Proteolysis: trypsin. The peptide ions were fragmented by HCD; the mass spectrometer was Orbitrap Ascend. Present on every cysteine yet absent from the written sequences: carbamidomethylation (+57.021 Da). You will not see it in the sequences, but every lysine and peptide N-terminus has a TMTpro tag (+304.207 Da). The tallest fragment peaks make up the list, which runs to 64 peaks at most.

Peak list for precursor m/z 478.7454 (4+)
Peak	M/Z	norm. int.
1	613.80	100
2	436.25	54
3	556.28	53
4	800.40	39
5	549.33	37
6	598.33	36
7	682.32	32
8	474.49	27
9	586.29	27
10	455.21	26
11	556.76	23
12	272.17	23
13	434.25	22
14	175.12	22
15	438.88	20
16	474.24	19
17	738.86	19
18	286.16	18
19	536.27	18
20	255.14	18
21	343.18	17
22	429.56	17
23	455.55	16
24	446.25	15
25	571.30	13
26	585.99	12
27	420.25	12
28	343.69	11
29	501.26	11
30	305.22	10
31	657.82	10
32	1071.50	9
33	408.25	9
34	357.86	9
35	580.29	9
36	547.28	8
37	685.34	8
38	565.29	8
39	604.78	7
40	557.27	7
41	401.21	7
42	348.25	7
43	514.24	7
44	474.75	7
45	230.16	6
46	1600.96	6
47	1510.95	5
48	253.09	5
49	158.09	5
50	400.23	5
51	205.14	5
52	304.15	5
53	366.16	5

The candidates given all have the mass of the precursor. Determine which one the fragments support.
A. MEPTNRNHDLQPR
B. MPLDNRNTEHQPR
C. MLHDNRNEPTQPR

MLHDNRNEPTQPR, candidate C.

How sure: 99%
Annotated peaks: 158.09 (y1-NH3), 175.12 (y1), 255.14 (y2-NH3), 272.17 (y2), 357.86 (b6+++), 400.23 (y3), 401.21 (b4++), 436.25 (b1), 438.88 (b8+++), 474.24 (p-H2O++++), 474.49 (p-NH3++++), 536.27 (b6++), 547.28 (y9-H2O++), 549.33 (b2), 556.28 (y9++), 598.33 (y5), 604.78 (y10-H2O++), 613.80 (y10++), 657.82 (b8++), 682.32 (y11++), 738.86 (y12++)